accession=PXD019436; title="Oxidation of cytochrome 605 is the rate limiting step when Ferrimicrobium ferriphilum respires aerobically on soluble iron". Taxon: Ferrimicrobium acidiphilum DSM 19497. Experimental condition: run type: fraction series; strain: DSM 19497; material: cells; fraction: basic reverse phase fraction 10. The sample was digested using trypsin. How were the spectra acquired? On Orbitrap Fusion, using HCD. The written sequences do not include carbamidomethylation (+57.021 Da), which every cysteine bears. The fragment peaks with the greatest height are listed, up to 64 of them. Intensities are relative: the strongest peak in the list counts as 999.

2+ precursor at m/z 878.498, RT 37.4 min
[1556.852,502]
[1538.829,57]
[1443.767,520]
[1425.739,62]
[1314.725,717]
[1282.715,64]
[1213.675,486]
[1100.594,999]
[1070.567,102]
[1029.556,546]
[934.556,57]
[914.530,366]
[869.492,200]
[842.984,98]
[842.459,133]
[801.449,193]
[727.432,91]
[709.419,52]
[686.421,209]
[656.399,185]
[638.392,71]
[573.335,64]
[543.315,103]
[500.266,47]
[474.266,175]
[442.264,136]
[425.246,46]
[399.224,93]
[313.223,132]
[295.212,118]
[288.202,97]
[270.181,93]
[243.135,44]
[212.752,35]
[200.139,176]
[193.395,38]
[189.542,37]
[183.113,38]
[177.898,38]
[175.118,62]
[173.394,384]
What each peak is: y1 = 175.118 | b2-17 = 183.113 | b2 = 200.139 | internal LE = 243.135 | internal IVG = 270.181 | y2 = 288.202 | b3-18 = 295.212 | b3 = 313.223 | internal IVGE = 399.224 | b4-17 = 425.246 | b4 = 442.264 | y4 = 474.266 | b5 = 543.315 | y5 = 573.335 | b6-18 = 638.392 | b6 = 656.399 | y6 = 686.421 | b7-18 = 709.419 | b7 = 727.432 | y7 = 801.449 | b8 = 842.459 | y15^2 = 842.984 | prec-18^2 = 869.492 | y8 = 914.530 | y9 = 1029.556 | b10 = 1070.567 | y10 = 1100.594 | y11 = 1213.675 | b12 = 1282.715 | y12 = 1314.725 | y13-18 = 1425.739 | y13 = 1443.767 | y14-18 = 1538.829 | y14 = 1556.852
ID: AKLETLADLDIVGEIR 0.99
Formula: C77H134N20O26; Calculated monoisotopic mass: 1754.9778 Da; Intensity explained: 92%; Backbone bonds with an ion: 14 of 15; Organism: Ferrimicrobium acidiphilum; Measured neutral mass: 1754.981 Da; Residues whose order the peaks leave open: G13-E14